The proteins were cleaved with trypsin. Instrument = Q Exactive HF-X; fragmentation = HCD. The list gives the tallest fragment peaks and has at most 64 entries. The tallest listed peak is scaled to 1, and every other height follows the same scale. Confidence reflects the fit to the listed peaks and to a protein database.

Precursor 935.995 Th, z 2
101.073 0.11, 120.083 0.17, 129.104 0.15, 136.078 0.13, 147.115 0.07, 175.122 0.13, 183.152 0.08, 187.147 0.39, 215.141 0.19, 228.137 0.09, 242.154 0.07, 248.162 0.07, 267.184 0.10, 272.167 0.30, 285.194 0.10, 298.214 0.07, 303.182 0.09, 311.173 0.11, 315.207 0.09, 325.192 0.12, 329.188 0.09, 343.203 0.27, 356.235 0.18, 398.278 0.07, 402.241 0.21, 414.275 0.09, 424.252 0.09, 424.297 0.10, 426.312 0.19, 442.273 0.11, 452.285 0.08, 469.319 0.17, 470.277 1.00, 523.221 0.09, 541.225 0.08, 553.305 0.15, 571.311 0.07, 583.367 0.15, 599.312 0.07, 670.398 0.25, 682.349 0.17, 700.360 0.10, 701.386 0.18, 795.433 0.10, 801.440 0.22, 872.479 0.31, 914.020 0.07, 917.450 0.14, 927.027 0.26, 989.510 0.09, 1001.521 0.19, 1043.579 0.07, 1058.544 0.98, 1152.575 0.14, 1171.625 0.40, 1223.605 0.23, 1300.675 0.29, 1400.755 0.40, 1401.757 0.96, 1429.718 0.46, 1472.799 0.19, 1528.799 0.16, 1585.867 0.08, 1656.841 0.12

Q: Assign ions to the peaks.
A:
y1+ +R 175.12
y4+ +PTP 470.28
y5+ +I 583.37
y6+ +S 670.40
y7+ +M 801.44
y8+ +A 872.48
y9+ +E 1001.52
y10+ +G 1058.54
y11+ +L 1171.63
y12+ +E 1300.68
y13+ +E 1429.72
y14+ +V 1528.80
y16+ +GA 1656.84
b2+ +TI 215.14
b3+ +G 272.17
b4+ +A 343.20
b5+ +V 442.27
b6+ +E 571.31
b7+ +E 700.36
b4-H2O+ 325.19
b6-H2O+ 553.31
b7-H2O+ 682.35
b8-H2O+ 795.43
a2+ 187.15
a4+ 315.21
a5+ 414.28
int GAV 228.14
int IGA 242.15

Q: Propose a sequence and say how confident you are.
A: TIGAVEELGEAMSIPTPR - near certain

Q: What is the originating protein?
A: UvrABC system protein C (uvrC, A0A1D2JQY3, Brochothrix thermosphacta), residues 362 to 379.

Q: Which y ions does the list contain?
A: y1, y4, y5, y6, y7, y8, y9, y10, y11, y12, y13, y14 and y16.

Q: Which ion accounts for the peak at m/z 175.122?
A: The peak at m/z 175.122 is assigned to y1+, which represents the last residue (R), charge 1+.

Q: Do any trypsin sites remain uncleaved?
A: Zero missed sites.